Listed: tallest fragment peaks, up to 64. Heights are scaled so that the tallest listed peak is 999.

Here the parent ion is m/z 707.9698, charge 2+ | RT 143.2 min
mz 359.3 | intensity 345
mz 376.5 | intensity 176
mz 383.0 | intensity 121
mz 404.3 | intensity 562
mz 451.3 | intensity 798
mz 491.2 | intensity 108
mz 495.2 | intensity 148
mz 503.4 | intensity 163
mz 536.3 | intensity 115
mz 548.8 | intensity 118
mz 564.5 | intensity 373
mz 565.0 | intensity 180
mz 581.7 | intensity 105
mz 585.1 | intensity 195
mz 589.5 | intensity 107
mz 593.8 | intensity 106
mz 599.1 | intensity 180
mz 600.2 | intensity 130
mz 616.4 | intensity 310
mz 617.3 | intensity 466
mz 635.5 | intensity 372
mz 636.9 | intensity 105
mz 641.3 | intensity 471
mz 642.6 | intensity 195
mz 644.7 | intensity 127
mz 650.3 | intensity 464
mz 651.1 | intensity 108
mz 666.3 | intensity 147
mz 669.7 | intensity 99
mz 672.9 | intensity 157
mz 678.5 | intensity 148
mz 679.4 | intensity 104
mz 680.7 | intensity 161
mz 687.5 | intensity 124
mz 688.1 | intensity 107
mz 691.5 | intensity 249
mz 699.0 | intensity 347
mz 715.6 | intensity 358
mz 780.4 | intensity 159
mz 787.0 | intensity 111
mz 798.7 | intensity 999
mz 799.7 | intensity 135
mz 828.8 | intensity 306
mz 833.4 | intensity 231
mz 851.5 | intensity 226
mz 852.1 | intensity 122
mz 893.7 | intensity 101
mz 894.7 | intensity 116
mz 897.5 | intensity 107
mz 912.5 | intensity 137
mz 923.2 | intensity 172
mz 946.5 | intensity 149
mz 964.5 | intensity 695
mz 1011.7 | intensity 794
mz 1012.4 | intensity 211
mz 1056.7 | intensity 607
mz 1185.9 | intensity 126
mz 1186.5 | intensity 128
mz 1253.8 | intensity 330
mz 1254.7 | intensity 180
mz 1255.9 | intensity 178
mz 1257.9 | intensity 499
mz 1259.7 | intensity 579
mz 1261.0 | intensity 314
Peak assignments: 359.3 = y3, 912.5 = y8, 1011.7 = y9, 404.3 = b1, 503.4 = b2, 616.4 = b3, 715.6 = b4, 1056.7 = b7, 687.5 = a4, 699.0 = p-H2O(2+)
Proposed sequence: (+304.21)-VVLVLIDALR, probability 0.50; or (+304.21)-VVIVLIDALR, probability 0.50
Mass alone cannot separate the I and L versions.
Measured neutral mass: 1413.925 Da

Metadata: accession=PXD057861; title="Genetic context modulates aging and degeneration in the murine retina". Species of origin: Mus musculus. Conditions of this sample: material: retina; mixed conditions: nine mouse strains at 4, 12 and 18 months, both sexes, plus pooled carrier channel. The digesting enzyme was trypsin. The instrument was Orbitrap Eclipse, and the fragmentation method was CID. MS2 resolution: low (0.5 m/z tolerance).